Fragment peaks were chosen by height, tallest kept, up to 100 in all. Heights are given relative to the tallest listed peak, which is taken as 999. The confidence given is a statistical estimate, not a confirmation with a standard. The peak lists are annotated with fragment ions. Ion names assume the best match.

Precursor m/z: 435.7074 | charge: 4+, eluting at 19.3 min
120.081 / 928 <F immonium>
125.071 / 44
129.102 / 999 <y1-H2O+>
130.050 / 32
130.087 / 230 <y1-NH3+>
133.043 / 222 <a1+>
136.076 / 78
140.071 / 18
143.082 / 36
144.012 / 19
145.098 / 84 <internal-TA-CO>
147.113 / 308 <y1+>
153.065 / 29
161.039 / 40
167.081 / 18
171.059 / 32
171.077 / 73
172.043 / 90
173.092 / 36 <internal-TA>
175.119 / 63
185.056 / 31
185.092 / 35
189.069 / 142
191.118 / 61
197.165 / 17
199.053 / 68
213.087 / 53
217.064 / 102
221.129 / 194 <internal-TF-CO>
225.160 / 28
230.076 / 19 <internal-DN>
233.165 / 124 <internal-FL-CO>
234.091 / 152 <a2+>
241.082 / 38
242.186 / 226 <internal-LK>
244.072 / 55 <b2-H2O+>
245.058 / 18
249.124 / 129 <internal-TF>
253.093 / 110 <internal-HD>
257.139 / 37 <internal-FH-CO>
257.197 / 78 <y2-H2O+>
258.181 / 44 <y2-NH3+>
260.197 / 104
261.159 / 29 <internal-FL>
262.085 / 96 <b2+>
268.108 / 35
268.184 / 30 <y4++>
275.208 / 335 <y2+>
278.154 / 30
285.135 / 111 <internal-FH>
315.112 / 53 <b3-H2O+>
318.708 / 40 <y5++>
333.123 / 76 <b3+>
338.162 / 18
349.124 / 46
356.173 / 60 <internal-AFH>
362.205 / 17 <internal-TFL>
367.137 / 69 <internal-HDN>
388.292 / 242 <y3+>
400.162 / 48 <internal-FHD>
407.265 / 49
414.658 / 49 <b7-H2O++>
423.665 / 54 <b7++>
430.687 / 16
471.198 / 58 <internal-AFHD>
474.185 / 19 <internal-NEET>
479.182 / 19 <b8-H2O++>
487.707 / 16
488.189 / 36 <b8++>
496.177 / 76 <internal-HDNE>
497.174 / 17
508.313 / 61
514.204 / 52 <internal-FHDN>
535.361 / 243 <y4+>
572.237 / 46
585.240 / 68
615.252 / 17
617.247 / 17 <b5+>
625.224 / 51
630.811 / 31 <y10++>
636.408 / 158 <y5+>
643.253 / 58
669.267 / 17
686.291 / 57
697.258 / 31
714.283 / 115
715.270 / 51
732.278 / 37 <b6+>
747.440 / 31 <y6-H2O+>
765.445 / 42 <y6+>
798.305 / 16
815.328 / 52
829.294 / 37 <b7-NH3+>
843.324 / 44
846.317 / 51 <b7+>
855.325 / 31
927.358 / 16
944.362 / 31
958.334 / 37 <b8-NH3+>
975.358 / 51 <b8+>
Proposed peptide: C(cam)TAFHDNEETFLKK 99%
Molecular formula: C76H114N20O25S
Monoisotopic mass: 1738.7985 Da
Precursor error: +1.2 ppm
Intensity explained: 74%
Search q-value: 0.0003
Order taken from the database: C1-T2

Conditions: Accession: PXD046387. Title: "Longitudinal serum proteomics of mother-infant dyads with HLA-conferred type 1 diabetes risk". The sample under study is from Homo sapiens. Experimental condition: material: serum; clinical group: HLA-conferred type 1 diabetes risk. For digestion, trypsin was used. The mass spectrometer used was Q Exactive HF, with HCD as the fragmentation method.